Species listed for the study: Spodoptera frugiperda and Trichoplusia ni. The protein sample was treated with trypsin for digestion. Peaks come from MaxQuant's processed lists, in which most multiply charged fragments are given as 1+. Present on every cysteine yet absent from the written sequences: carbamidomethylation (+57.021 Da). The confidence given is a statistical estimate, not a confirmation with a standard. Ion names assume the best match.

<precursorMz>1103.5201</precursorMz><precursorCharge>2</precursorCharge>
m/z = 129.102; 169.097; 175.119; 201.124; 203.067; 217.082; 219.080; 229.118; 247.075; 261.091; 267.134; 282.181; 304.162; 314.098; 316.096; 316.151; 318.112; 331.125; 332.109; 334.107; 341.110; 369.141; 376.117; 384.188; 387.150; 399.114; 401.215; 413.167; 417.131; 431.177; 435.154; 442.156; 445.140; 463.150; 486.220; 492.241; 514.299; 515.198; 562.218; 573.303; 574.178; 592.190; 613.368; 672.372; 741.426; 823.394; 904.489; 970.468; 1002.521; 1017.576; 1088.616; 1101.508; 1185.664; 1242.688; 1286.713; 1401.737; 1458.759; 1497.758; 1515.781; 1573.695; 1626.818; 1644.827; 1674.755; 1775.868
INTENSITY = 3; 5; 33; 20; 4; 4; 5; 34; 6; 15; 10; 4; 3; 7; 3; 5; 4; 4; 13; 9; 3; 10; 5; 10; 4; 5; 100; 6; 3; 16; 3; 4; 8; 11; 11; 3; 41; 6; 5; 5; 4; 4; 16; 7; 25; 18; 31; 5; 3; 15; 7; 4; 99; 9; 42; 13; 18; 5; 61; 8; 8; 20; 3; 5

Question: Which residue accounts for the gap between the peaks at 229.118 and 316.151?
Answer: gap=87.033; residue=serine (S); residue mass=87.032

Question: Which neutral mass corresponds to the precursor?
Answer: Neutral mass: 2205.026 Da; formula: (m/z − 1.00728) × 2.

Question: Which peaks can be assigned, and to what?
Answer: 169.097 [internal PA]; 175.119 [y1]; 201.124 [a2]; 203.067 [internal SD]; 217.082 [internal ES]; 219.080 [internal DM-CO]; 229.118 [b2]; 247.075 [internal DM]; 261.091 [internal ME]; 282.181 [internal PAL]; 304.162 [y2]; 314.098 [internal ESD-H2O]; 316.096 [internal SDM-H2O]; 316.151 [b3]; 318.112 [internal MEG]; 331.125 [internal GGDT]; 332.109 [internal ESD]; 334.107 [internal SDM]; 376.117 [internal DME]; 384.188 [y3-NH3]; 401.215 [y3]; 413.167 [b4-H2O]; 431.177 [b4]; 463.150 [internal ESDM]; 514.299 [y4]; 562.218 [b5]; 573.303 [internal PALYQ]; 613.368 [y5]; 672.372 [internal PALYQV]; 741.426 [y6]; 904.489 [y7]; 1017.576 [y8]; 1088.616 [y9]; 1185.664 [y10]; 1286.713 [y11]; 1401.737 [y12]; 1458.759 [y13]; 1515.781 [y14]; 1626.818 [y15-H2O]; 1644.827 [y15]; 1775.868 [y16]

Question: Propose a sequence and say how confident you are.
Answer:
  VESDMEGGDTPALYQVLPER, 99%

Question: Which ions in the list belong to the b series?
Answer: b2, b3, b4 and b5.

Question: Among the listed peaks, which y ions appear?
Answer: y1, y2, y3, y4, y5, y6, y7, y8, y9, y10, y11, y12, y13, y14, y15 and y16.

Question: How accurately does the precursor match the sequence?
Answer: m/z calculated: 1103.5203. Resulting error: -0.1 ppm.

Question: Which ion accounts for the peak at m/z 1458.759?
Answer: Ion y13 is the peak at m/z 1458.759: the last 13 residues (GDTPALYQVLPER), charge 1+.